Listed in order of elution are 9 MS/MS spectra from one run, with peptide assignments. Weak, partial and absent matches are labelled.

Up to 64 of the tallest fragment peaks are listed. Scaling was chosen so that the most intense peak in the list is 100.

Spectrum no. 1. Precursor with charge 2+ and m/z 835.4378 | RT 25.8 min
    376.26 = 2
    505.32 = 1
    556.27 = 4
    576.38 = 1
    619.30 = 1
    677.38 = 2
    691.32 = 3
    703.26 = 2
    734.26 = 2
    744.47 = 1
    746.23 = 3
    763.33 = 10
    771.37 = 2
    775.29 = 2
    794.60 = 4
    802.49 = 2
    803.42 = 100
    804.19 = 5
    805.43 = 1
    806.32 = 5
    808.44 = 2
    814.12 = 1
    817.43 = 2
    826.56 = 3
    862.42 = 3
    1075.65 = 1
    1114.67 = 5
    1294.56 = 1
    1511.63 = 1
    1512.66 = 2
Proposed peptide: (tmt)-SMM(ox)NVGQTAEK(tmt) (prob. 50%) or (tmt)-SM(ox)MNVGQTAEK(tmt) (prob. 40%)
Organism: Homo sapiens
Peaks accounted for (best match):
    376.26 = 2 <y1>
    505.32 = 1 <y2>
    556.27 = 4 <none>
    576.38 = 1 <y3>
    619.30 = 1 <none>
    677.38 = 2 <y4>
    691.32 = 3 <b4-H2O>
    703.26 = 2 <none>
    734.26 = 2 <none>
    744.47 = 1 <none>
    746.23 = 3 <none>
    763.33 = 10 <none>
    771.37 = 2 <none>
    775.29 = 2 <none>
    794.60 = 4 <none>
    802.49 = 2 <none>
    803.42 = 100 <none>
    804.19 = 5 <none>
    805.43 = 1 <none>
    806.32 = 5 <none>
    808.44 = 2 <b5>
    814.12 = 1 <none>
    817.43 = 2 <none>
    826.56 = 3 <prec-H2O++>
    862.42 = 3 <y6>
    1075.65 = 1 <none>
    1114.67 = 5 <none>
    1294.56 = 1 <b10>
    1511.63 = 1 <none>
    1512.66 = 2 <none>

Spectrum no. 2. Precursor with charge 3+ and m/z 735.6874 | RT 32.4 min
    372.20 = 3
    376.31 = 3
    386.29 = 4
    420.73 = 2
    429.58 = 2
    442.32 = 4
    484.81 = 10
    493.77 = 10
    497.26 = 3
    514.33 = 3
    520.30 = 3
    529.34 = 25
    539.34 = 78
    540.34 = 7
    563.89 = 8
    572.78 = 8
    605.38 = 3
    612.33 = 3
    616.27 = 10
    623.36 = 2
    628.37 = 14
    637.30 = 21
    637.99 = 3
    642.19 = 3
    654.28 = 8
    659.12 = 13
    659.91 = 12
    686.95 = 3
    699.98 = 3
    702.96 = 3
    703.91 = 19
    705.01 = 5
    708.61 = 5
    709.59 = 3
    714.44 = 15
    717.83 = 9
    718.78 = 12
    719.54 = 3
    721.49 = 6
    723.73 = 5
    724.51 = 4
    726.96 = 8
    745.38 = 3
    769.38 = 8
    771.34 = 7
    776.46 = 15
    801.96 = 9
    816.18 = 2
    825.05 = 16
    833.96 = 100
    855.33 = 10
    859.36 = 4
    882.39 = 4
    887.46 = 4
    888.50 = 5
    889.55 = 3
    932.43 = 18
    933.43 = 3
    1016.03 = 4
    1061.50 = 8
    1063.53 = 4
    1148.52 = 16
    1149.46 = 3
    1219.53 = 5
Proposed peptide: (tmt)-M(ox)HSGISQASEYDDPPGLR (prob. 99%)
Mods: a TMT 6/10/11-plex tag on the N-terminus and oxidation on M1
Theoretical neutral mass: 2204.0371 Da
Organism: Homo sapiens
Peaks accounted for:
    372.20 = 3 <none>
    376.31 = 3 <none>
    386.29 = 4 <b5++>
    420.73 = 2 <none>
    429.58 = 2 <none>
    442.32 = 4 <y4>
    484.81 = 10 <none>
    493.77 = 10 <b7++>
    497.26 = 3 <none>
    514.33 = 3 <b2>
    520.30 = 3 <none>
    529.34 = 25 <b8++>
    539.34 = 78 <y5>
    540.34 = 7 <y5 iso1>
    563.89 = 8 <none>
    572.78 = 8 <b9++>
    605.38 = 3 <none>
    612.33 = 3 <none>
    616.27 = 10 <none>
    623.36 = 2 <none>
    628.37 = 14 <b10-H2O++>
    637.30 = 21 <b10++ or y6-NH3>
    637.99 = 3 <none>
    642.19 = 3 <none>
    654.28 = 8 <y6>
    659.12 = 13 <none>
    659.91 = 12 <none>
    686.95 = 3 <none>
    699.98 = 3 <none>
    702.96 = 3 <none>
    703.91 = 19 <none>
    705.01 = 5 <none>
    708.61 = 5 <none>
    709.59 = 3 <none>
    714.44 = 15 <none>
    717.83 = 9 <y13++>
    718.78 = 12 <b11++>
    719.54 = 3 <none>
    721.49 = 6 <none>
    723.73 = 5 <none>
    724.51 = 4 <none>
    726.96 = 8 <none>
    745.38 = 3 <none>
    769.38 = 8 <y7>
    771.34 = 7 <b5>
    776.46 = 15 <b12++>
    801.96 = 9 <none>
    816.18 = 2 <none>
    825.05 = 16 <b13-H2O++>
    833.96 = 100 <b13++>
    855.33 = 10 <none>
    859.36 = 4 <none>
    882.39 = 4 <b14++>
    887.46 = 4 <none>
    888.50 = 5 <none>
    889.55 = 3 <none>
    932.43 = 18 <y8>
    933.43 = 3 <y8 iso1>
    1016.03 = 4 <b17++>
    1061.50 = 8 <y9>
    1063.53 = 4 <none>
    1148.52 = 16 <y10>
    1149.46 = 3 <y10 iso1>
    1219.53 = 5 <y11>

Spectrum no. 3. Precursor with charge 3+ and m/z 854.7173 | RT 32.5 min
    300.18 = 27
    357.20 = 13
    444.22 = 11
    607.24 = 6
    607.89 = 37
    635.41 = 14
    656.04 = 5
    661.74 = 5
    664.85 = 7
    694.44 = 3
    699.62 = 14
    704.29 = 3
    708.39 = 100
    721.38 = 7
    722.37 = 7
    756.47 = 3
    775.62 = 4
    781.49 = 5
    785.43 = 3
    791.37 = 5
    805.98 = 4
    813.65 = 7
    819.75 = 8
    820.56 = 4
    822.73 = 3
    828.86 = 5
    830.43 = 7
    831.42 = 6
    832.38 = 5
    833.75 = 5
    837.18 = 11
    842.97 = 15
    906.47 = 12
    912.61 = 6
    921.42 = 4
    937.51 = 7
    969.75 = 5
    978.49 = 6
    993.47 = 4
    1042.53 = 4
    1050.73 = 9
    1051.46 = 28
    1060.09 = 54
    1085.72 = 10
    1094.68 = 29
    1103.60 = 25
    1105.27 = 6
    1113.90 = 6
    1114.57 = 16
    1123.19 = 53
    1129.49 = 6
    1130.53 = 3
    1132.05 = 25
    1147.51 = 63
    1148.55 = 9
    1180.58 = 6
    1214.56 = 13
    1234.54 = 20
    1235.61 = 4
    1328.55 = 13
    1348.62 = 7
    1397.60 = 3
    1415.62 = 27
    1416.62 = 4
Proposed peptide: (tmt)-QGGYSQSNYNSPGSGQNYSGPPS (prob. 98%)
Mods: a TMT 6/10/11-plex tag on the N-terminus
Theoretical neutral mass: 2561.1258 Da
Organism: Homo sapiens
Peaks accounted for:
    300.18 = 27 <y3>
    357.20 = 13 <y4>
    444.22 = 11 <y5>
    607.24 = 6 <y6>
    607.89 = 37 <b9++>
    635.41 = 14 <b4>
    656.04 = 5 <none>
    661.74 = 5 <none>
    664.85 = 7 <none>
    694.44 = 3 <none>
    699.62 = 14 <b11-H2O++>
    704.29 = 3 <none>
    708.39 = 100 <b11++>
    721.38 = 7 <y7>
    722.37 = 7 <none>
    756.47 = 3 <none>
    775.62 = 4 <none>
    781.49 = 5 <none>
    785.43 = 3 <b13++>
    791.37 = 5 <none>
    805.98 = 4 <none>
    813.65 = 7 <none>
    819.75 = 8 <none>
    820.56 = 4 <none>
    822.73 = 3 <none>
    828.86 = 5 <b14++>
    830.43 = 7 <none>
    831.42 = 6 <none>
    832.38 = 5 <none>
    833.75 = 5 <none>
    837.18 = 11 <none>
    842.97 = 15 <none>
    906.47 = 12 <y9>
    912.61 = 6 <none>
    921.42 = 4 <b16++>
    937.51 = 7 <b7>
    969.75 = 5 <none>
    978.49 = 6 <b17++>
    993.47 = 4 <y10>
    1042.53 = 4 <none>
    1050.73 = 9 <none>
    1051.46 = 28 <b8>
    1060.09 = 54 <b18++>
    1085.72 = 10 <none>
    1094.68 = 29 <b19-H2O++>
    1103.60 = 25 <b19++>
    1105.27 = 6 <none>
    1113.90 = 6 <none>
    1114.57 = 16 <none>
    1123.19 = 53 <b20-H2O++>
    1129.49 = 6 <y12-H2O>
    1130.53 = 3 <none>
    1132.05 = 25 <b20++>
    1147.51 = 63 <y12>
    1148.55 = 9 <y12 iso1>
    1180.58 = 6 <b21++>
    1214.56 = 13 <b9>
    1234.54 = 20 <y13>
    1235.61 = 4 <y13 iso1>
    1328.55 = 13 <b10>
    1348.62 = 7 <y14>
    1397.60 = 3 <b11-H2O>
    1415.62 = 27 <b11>
    1416.62 = 4 <b11 iso1>

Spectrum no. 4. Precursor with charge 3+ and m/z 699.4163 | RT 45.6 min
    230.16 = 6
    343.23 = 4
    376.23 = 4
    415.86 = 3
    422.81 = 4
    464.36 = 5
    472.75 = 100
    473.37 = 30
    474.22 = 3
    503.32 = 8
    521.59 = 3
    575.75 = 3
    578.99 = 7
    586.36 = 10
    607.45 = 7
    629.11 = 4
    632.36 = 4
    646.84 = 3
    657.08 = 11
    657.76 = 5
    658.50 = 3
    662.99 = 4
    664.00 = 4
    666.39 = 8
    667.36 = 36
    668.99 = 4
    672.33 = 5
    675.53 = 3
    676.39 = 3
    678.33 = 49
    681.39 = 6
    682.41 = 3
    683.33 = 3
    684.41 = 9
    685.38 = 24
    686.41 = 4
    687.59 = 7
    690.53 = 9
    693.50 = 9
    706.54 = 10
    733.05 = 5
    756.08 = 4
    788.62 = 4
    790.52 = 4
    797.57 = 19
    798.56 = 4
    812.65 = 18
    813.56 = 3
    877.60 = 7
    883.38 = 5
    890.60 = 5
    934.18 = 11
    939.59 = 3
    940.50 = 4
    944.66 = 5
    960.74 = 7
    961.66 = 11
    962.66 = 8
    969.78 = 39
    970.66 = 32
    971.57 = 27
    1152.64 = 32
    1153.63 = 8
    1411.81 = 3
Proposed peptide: (tmt)-IENVPTGPN(deam)NK(tmt)PK(tmt) (prob. 95%)
Mods: a TMT 6/10/11-plex tag on the N-terminus, deamidation on N9, a TMT 6/10/11-plex tag on K11 and a TMT 6/10/11-plex tag on K13
Theoretical neutral mass: 2095.2246 Da
Organism: Homo sapiens
Peaks accounted for:
    230.16 = 6 <none>
    343.23 = 4 <b1>
    376.23 = 4 <y1>
    415.86 = 3 <y3++>
    422.81 = 4 <none>
    464.36 = 5 <none>
    472.75 = 100 <y4++>
    473.37 = 30 <y2>
    474.22 = 3 <y2 iso1>
    503.32 = 8 <none>
    521.59 = 3 <none>
    575.75 = 3 <none>
    578.99 = 7 <y6++>
    586.36 = 10 <b3>
    607.45 = 7 <y7++>
    629.11 = 4 <none>
    632.36 = 4 <none>
    646.84 = 3 <none>
    657.08 = 11 <none>
    657.76 = 5 <none>
    658.50 = 3 <none>
    662.99 = 4 <none>
    664.00 = 4 <none>
    666.39 = 8 <none>
    667.36 = 36 <b4-H2O>
    668.99 = 4 <none>
    672.33 = 5 <none>
    675.53 = 3 <none>
    676.39 = 3 <none>
    678.33 = 49 <none>
    681.39 = 6 <none>
    682.41 = 3 <none>
    683.33 = 3 <none>
    684.41 = 9 <none>
    685.38 = 24 <b4>
    686.41 = 4 <b4 iso1>
    687.59 = 7 <none>
    690.53 = 9 <none>
    693.50 = 9 <prec-H2O+++>
    706.54 = 10 <y9++>
    733.05 = 5 <none>
    756.08 = 4 <y10++>
    788.62 = 4 <none>
    790.52 = 4 <none>
    797.57 = 19 <none>
    798.56 = 4 <none>
    812.65 = 18 <b11++ or y3-H2O>
    813.56 = 3 <none>
    877.60 = 7 <y12++>
    883.38 = 5 <none>
    890.60 = 5 <none>
    934.18 = 11 <none>
    939.59 = 3 <none>
    940.50 = 4 <b7>
    944.66 = 5 <y4>
    960.74 = 7 <none>
    961.66 = 11 <none>
    962.66 = 8 <none>
    969.78 = 39 <none>
    970.66 = 32 <none>
    971.57 = 27 <none>
    1152.64 = 32 <b9>
    1153.63 = 8 <b9 iso1>
    1411.81 = 3 <y9>

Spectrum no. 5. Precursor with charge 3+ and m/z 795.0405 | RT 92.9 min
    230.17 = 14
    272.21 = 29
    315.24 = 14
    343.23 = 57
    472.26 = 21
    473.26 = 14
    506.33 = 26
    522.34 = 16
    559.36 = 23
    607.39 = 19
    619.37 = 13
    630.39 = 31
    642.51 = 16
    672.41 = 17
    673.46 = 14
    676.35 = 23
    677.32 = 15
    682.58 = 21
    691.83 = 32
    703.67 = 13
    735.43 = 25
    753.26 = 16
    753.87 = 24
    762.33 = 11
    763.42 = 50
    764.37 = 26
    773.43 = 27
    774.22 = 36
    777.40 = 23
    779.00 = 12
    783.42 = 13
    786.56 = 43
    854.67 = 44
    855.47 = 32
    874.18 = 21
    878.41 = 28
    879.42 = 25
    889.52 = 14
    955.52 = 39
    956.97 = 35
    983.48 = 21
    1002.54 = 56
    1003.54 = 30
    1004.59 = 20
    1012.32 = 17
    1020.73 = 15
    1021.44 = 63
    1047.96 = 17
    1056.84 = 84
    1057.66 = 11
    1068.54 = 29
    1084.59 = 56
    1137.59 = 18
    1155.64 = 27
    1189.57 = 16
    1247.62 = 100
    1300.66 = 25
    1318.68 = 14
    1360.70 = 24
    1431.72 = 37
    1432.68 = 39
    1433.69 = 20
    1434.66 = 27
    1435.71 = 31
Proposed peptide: (tmt)-QNSLGC(cam)IGEC(cam)GVDSGFEAPR selected as M+1 (prob. 98%)
Mods: a TMT 6/10/11-plex tag on the N-terminus, carbamidomethylation on C6 and carbamidomethylation on C10
Theoretical neutral mass: 2381.0943 Da
Organism: Homo sapiens
Peaks accounted for:
    230.17 = 14 <none>
    272.21 = 29 <y2>
    315.24 = 14 <none>
    343.23 = 57 <y3>
    472.26 = 21 <y4 or b2>
    473.26 = 14 <none>
    506.33 = 26 <none>
    522.34 = 16 <none>
    559.36 = 23 <b3>
    607.39 = 19 <none>
    619.37 = 13 <y5>
    630.39 = 31 <none>
    642.51 = 16 <none>
    672.41 = 17 <b4>
    673.46 = 14 <none>
    676.35 = 23 <y6>
    677.32 = 15 <none>
    682.58 = 21 <none>
    691.83 = 32 <none>
    703.67 = 13 <b11++>
    735.43 = 25 <none>
    753.26 = 16 <none>
    753.87 = 24 <none>
    762.33 = 11 <none>
    763.42 = 50 <y7>
    764.37 = 26 <y7 iso1>
    773.43 = 27 <none>
    774.22 = 36 <none>
    777.40 = 23 <none>
    779.00 = 12 <none>
    783.42 = 13 <none>
    786.56 = 43 <none>
    854.67 = 44 <none>
    855.47 = 32 <none>
    874.18 = 21 <none>
    878.41 = 28 <y8>
    879.42 = 25 <none>
    889.52 = 14 <b6>
    955.52 = 39 <none>
    956.97 = 35 <none>
    983.48 = 21 <none>
    1002.54 = 56 <b7>
    1003.54 = 30 <b7 iso1>
    1004.59 = 20 <none>
    1012.32 = 17 <none>
    1020.73 = 15 <b17++>
    1021.44 = 63 <none>
    1047.96 = 17 <none>
    1056.84 = 84 <none>
    1057.66 = 11 <none>
    1068.54 = 29 <none>
    1084.59 = 56 <none>
    1137.59 = 18 <none>
    1155.64 = 27 <none>
    1189.57 = 16 <none>
    1247.62 = 100 <none>
    1300.66 = 25 <none>
    1318.68 = 14 <none>
    1360.70 = 24 <none>
    1431.72 = 37 <none>
    1432.68 = 39 <none>
    1433.69 = 20 <none>
    1434.66 = 27 <none>
    1435.71 = 31 <none>

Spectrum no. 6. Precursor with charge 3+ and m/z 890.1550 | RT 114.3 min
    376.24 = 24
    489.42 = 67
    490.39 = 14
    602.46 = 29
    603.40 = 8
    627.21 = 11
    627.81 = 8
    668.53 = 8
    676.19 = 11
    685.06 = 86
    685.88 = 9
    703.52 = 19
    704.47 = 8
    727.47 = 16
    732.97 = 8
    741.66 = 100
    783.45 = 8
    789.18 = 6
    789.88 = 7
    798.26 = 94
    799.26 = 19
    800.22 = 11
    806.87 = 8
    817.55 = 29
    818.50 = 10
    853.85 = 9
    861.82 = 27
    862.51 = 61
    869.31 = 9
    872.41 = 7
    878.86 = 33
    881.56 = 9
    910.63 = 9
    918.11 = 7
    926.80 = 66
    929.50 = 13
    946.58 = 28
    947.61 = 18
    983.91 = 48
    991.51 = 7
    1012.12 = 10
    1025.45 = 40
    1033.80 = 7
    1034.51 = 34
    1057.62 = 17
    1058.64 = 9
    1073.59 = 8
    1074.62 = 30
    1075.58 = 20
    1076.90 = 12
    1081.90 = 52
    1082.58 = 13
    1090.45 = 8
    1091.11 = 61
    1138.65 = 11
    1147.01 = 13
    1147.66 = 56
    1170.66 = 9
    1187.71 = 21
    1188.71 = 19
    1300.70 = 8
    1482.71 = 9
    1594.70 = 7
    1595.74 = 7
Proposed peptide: (tmt)-PFGHNQSQQDILQENTILK(tmt) (prob. 99%)
Mods: a TMT 6/10/11-plex tag on the N-terminus and a TMT 6/10/11-plex tag on K19
Theoretical neutral mass: 2667.4386 Da
Peaks accounted for:
    376.24 = 24 <y1>
    489.42 = 67 <y2>
    490.39 = 14 <y2 iso1>
    602.46 = 29 <y3>
    603.40 = 8 <y3 iso1>
    627.21 = 11 <b9++>
    627.81 = 8 <none>
    668.53 = 8 <b4>
    676.19 = 11 <none>
    685.06 = 86 <b10++>
    685.88 = 9 <none>
    703.52 = 19 <y4>
    704.47 = 8 <y4 iso1>
    727.47 = 16 <none>
    732.97 = 8 <none>
    741.66 = 100 <b11++>
    783.45 = 8 <none>
    789.18 = 6 <b12-H2O++>
    789.88 = 7 <none>
    798.26 = 94 <b12++>
    799.26 = 19 <none>
    800.22 = 11 <none>
    806.87 = 8 <none>
    817.55 = 29 <y5>
    818.50 = 10 <y5 iso1>
    853.85 = 9 <none>
    861.82 = 27 <b13++>
    862.51 = 61 <none>
    869.31 = 9 <none>
    872.41 = 7 <none>
    878.86 = 33 <none>
    881.56 = 9 <none>
    910.63 = 9 <b6>
    918.11 = 7 <none>
    926.80 = 66 <b14++>
    929.50 = 13 <y6-NH3>
    946.58 = 28 <y6>
    947.61 = 18 <y6 iso1>
    983.91 = 48 <b15++>
    991.51 = 7 <none>
    1012.12 = 10 <none>
    1025.45 = 40 <none>
    1033.80 = 7 <none>
    1034.51 = 34 <none>
    1057.62 = 17 <y7-NH3>
    1058.64 = 9 <y7-NH3 iso1>
    1073.59 = 8 <none>
    1074.62 = 30 <y7>
    1075.58 = 20 <y7 iso1>
    1076.90 = 12 <none>
    1081.90 = 52 <none>
    1082.58 = 13 <none>
    1090.45 = 8 <b17++>
    1091.11 = 61 <none>
    1138.65 = 11 <none>
    1147.01 = 13 <b18++>
    1147.66 = 56 <none>
    1170.66 = 9 <y8-NH3>
    1187.71 = 21 <y8>
    1188.71 = 19 <y8 iso1>
    1300.70 = 8 <y9>
    1482.71 = 9 <none>
    1594.70 = 7 <b12>
    1595.74 = 7 <b12 iso1>

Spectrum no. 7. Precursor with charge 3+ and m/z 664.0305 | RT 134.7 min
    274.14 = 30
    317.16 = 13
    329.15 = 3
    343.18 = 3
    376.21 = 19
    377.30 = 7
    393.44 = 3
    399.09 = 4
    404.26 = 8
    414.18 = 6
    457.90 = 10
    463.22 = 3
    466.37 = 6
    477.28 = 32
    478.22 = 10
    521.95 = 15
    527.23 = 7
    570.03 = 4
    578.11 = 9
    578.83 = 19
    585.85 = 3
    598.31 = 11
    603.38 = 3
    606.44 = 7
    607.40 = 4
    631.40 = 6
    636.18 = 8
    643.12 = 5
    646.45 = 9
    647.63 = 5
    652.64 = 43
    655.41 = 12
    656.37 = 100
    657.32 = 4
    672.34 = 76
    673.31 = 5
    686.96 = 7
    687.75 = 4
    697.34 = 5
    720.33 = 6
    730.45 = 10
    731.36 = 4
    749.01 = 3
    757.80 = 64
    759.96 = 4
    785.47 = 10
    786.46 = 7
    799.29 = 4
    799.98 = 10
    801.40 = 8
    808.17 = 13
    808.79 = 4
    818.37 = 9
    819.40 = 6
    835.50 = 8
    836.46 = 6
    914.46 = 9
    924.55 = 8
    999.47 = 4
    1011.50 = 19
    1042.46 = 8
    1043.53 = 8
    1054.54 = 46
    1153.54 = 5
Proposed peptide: (tmt)-IAQ(deam)LEEQLDNETK(tmt) (prob. 95%)
Mods: a TMT 6/10/11-plex tag on the N-terminus, deamidation on Q3 and a TMT 6/10/11-plex tag on K13
Theoretical neutral mass: 1989.0672 Da
Organism: Homo sapiens
Peaks accounted for:
    274.14 = 30 <none>
    317.16 = 13 <none>
    329.15 = 3 <none>
    343.18 = 3 <b1>
    376.21 = 19 <y1>
    377.30 = 7 <y1 iso1>
    393.44 = 3 <none>
    399.09 = 4 <none>
    404.26 = 8 <none>
    414.18 = 6 <b2>
    457.90 = 10 <b6++>
    463.22 = 3 <none>
    466.37 = 6 <none>
    477.28 = 32 <y2>
    478.22 = 10 <y2 iso1>
    521.95 = 15 <b7++>
    527.23 = 7 <none>
    570.03 = 4 <none>
    578.11 = 9 <b8++>
    578.83 = 19 <none>
    585.85 = 3 <none>
    598.31 = 11 <none>
    603.38 = 3 <y8++>
    606.44 = 7 <y3>
    607.40 = 4 <y3 iso1>
    631.40 = 6 <none>
    636.18 = 8 <none>
    643.12 = 5 <none>
    646.45 = 9 <none>
    647.63 = 5 <none>
    652.64 = 43 <none>
    655.41 = 12 <none>
    656.37 = 100 <b4>
    657.32 = 4 <b4 iso1>
    672.34 = 76 <none>
    673.31 = 5 <none>
    686.96 = 7 <none>
    687.75 = 4 <none>
    697.34 = 5 <none>
    720.33 = 6 <y4>
    730.45 = 10 <none>
    731.36 = 4 <none>
    749.01 = 3 <none>
    757.80 = 64 <b11++>
    759.96 = 4 <none>
    785.47 = 10 <b5>
    786.46 = 7 <none>
    799.29 = 4 <none>
    799.98 = 10 <none>
    801.40 = 8 <none>
    808.17 = 13 <b12++>
    808.79 = 4 <none>
    818.37 = 9 <y5-NH3>
    819.40 = 6 <y5-NH3 iso1>
    835.50 = 8 <y5>
    836.46 = 6 <y5 iso1>
    914.46 = 9 <b6>
    924.55 = 8 <none>
    999.47 = 4 <none>
    1011.50 = 19 <none>
    1042.46 = 8 <b7>
    1043.53 = 8 <none>
    1054.54 = 46 <none>
    1153.54 = 5 <none>

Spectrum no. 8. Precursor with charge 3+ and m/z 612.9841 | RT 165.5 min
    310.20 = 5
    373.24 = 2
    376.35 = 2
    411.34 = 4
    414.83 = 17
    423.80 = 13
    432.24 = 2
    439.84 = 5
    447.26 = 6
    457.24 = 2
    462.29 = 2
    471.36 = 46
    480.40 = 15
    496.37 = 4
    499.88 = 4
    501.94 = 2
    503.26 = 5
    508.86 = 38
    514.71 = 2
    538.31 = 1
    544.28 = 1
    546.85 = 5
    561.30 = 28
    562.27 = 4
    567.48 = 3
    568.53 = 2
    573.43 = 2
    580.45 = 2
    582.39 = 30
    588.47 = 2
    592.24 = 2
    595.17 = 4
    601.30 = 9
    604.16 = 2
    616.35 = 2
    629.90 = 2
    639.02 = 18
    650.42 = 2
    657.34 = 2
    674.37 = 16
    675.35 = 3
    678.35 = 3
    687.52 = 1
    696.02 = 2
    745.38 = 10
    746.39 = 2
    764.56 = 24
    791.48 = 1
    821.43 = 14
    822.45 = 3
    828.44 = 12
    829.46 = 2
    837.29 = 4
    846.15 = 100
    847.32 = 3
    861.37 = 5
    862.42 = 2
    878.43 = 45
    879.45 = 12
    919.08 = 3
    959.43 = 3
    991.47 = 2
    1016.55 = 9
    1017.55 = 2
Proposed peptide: (tmt)-SDALETLGFLNHYQ (prob. 99%)
Mods: a TMT 6/10/11-plex tag on the N-terminus
Theoretical neutral mass: 1835.9257 Da
Organism: Homo sapiens
Peaks accounted for:
    310.20 = 5 <y2>
    373.24 = 2 <none>
    376.35 = 2 <none>
    411.34 = 4 <y6++>
    414.83 = 17 <none>
    423.80 = 13 <b6++>
    432.24 = 2 <none>
    439.84 = 5 <y7++>
    447.26 = 6 <y3>
    457.24 = 2 <none>
    462.29 = 2 <none>
    471.36 = 46 <b7-H2O++>
    480.40 = 15 <b7++>
    496.37 = 4 <y8++>
    499.88 = 4 <b8-H2O++>
    501.94 = 2 <none>
    503.26 = 5 <b3>
    508.86 = 38 <b8++>
    514.71 = 2 <none>
    538.31 = 1 <none>
    544.28 = 1 <none>
    546.85 = 5 <y9++>
    561.30 = 28 <y4>
    562.27 = 4 <y4 iso1>
    567.48 = 3 <none>
    568.53 = 2 <none>
    573.43 = 2 <b9-H2O++>
    580.45 = 2 <none>
    582.39 = 30 <b9++>
    588.47 = 2 <none>
    592.24 = 2 <none>
    595.17 = 4 <none>
    601.30 = 9 <none>
    604.16 = 2 <none>
    616.35 = 2 <b4>
    629.90 = 2 <none>
    639.02 = 18 <b10++>
    650.42 = 2 <none>
    657.34 = 2 <none>
    674.37 = 16 <y5>
    675.35 = 3 <y5 iso1>
    678.35 = 3 <none>
    687.52 = 1 <none>
    696.02 = 2 <none>
    745.38 = 10 <b5>
    746.39 = 2 <b5 iso1>
    764.56 = 24 <b12++>
    791.48 = 1 <none>
    821.43 = 14 <y6>
    822.45 = 3 <y6 iso1>
    828.44 = 12 <b6-H2O>
    829.46 = 2 <b6-H2O iso1>
    837.29 = 4 <none>
    846.15 = 100 <b13++>
    847.32 = 3 <none>
    861.37 = 5 <y7-NH3>
    862.42 = 2 <y7-NH3 iso1>
    878.43 = 45 <y7>
    879.45 = 12 <y7 iso1>
    919.08 = 3 <none>
    959.43 = 3 <b7>
    991.47 = 2 <none>
    1016.55 = 9 <b8>
    1017.55 = 2 <b8 iso1>

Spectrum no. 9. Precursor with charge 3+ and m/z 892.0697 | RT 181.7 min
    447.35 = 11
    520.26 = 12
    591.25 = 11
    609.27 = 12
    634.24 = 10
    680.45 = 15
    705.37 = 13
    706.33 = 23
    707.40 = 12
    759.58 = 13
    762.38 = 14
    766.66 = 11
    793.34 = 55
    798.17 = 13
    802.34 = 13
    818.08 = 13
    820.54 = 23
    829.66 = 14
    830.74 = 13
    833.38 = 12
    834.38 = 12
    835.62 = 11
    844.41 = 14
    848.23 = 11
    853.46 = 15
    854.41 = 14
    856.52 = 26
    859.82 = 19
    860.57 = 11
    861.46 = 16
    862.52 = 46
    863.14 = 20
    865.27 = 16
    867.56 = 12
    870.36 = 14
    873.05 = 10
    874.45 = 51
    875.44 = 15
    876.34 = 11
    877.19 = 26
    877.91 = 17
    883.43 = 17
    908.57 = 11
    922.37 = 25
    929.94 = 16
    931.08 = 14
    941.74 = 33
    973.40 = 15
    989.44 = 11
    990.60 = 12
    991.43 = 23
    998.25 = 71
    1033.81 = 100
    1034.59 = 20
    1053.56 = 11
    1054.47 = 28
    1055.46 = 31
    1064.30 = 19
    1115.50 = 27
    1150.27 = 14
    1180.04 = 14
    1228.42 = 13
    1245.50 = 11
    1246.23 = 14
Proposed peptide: (tmt)-EEFASTC(cam)PDDEEIELAYEQVA (prob. 90%)
Mods: a TMT 6/10/11-plex tag on the N-terminus and carbamidomethylation on C7
Theoretical neutral mass: 2673.1843 Da
Organism: Homo sapiens
Peaks accounted for:
    447.35 = 11 <none>
    520.26 = 12 <none>
    591.25 = 11 <y5-H2O>
    609.27 = 12 <y5>
    634.24 = 10 <none>
    680.45 = 15 <none>
    705.37 = 13 <none>
    706.33 = 23 <b4>
    707.40 = 12 <b4 iso1>
    759.58 = 13 <none>
    762.38 = 14 <none>
    766.66 = 11 <none>
    793.34 = 55 <y7 or b5>
    798.17 = 13 <none>
    802.34 = 13 <none>
    818.08 = 13 <none>
    820.54 = 23 <b12++>
    829.66 = 14 <none>
    830.74 = 13 <none>
    833.38 = 12 <none>
    834.38 = 12 <none>
    835.62 = 11 <none>
    844.41 = 14 <none>
    848.23 = 11 <none>
    853.46 = 15 <none>
    854.41 = 14 <none>
    856.52 = 26 <none>
    859.82 = 19 <none>
    860.57 = 11 <none>
    861.46 = 16 <none>
    862.52 = 46 <none>
    863.14 = 20 <none>
    865.27 = 16 <none>
    867.56 = 12 <none>
    870.36 = 14 <none>
    873.05 = 10 <none>
    874.45 = 51 <none>
    875.44 = 15 <none>
    876.34 = 11 <none>
    877.19 = 26 <none>
    877.91 = 17 <none>
    883.43 = 17 <none>
    908.57 = 11 <none>
    922.37 = 25 <y8>
    929.94 = 16 <none>
    931.08 = 14 <none>
    941.74 = 33 <b14++>
    973.40 = 15 <none>
    989.44 = 11 <none>
    990.60 = 12 <none>
    991.43 = 23 <none>
    998.25 = 71 <b15++>
    1033.81 = 100 <b16++>
    1034.59 = 20 <none>
    1053.56 = 11 <none>
    1054.47 = 28 <b7>
    1055.46 = 31 <none>
    1064.30 = 19 <none>
    1115.50 = 27 <none>
    1150.27 = 14 <none>
    1180.04 = 14 <none>
    1228.42 = 13 <none>
    1245.50 = 11 <none>
    1246.23 = 14 <none>

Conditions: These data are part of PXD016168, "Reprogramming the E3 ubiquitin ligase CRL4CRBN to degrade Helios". This one is from Homo sapiens. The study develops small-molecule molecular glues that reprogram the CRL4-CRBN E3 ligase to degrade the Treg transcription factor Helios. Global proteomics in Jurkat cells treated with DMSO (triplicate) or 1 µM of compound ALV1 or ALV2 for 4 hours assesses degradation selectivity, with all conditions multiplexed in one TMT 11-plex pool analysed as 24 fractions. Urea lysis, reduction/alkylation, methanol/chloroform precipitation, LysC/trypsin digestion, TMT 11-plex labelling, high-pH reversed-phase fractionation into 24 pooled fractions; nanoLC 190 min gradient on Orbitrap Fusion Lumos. Recorded for this sample: run type: fraction series; strain: Jurkat; material: cells; health: T-cell acute lymphoblastic leukemia cell line; time: 4 hours; tmt channels: vehicle (DMSO) x3, ALV1 1 µM, ALV2 1 µM; fraction: 3. enzyme=trypsin. Recorded with CID fragmentation (instrument: Orbitrap Fusion Lumos). Expect fragment mass errors of up to 0.5 m/z.